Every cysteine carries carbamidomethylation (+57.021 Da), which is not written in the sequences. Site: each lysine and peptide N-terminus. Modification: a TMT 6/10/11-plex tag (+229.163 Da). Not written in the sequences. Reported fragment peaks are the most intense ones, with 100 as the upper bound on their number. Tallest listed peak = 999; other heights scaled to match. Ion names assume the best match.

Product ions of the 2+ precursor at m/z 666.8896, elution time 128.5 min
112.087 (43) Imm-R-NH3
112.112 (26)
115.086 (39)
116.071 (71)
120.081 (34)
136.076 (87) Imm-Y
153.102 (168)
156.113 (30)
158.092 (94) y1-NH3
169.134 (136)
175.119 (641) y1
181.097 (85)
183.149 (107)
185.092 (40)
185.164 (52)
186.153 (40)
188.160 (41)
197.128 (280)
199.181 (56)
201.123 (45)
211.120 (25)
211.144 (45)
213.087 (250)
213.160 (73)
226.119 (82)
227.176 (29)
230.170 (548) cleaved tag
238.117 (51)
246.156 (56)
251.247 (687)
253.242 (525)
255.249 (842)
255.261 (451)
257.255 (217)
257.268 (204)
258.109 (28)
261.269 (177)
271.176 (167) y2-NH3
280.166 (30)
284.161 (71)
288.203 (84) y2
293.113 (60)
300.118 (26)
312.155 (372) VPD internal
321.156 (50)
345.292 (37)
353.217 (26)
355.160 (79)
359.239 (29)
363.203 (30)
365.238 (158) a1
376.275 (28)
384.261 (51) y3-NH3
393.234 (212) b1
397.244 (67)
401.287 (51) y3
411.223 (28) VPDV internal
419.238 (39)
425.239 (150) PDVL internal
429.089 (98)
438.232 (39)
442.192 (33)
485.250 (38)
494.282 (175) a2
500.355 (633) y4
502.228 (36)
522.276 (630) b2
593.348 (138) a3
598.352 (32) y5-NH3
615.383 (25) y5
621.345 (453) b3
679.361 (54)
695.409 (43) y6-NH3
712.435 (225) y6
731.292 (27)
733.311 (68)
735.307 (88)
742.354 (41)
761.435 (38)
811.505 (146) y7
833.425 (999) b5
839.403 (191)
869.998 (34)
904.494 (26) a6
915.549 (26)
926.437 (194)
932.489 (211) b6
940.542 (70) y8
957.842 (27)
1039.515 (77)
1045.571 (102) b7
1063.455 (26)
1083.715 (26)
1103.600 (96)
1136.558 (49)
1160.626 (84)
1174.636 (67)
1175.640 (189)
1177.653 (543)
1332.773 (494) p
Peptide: YEVPDVLIR
Confidence in the match: almost certain, 99%
Modifications: only the fixed ones
Molecular formula: C59[13C]4H102N13[15N]O17
Precursor mass error: -0.4 ppm
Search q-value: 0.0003
Neutral mass: 1331.765 Da
Order not fixed by the main ion series: none

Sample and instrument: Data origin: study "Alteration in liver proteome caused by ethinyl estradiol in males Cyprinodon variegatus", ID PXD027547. The sample was prepared from Cyprinodon variegatus. The sample: run type: fraction series; material: liver; sex: male; TMT mix: 5 ethinyl estradiol 100 ng/L pools and 5 solvent control (DMSO) pools; time: 7 days exposure. Digestion enzyme: trypsin. Tandem mass spectra were obtained on LTQ Orbitrap Elite.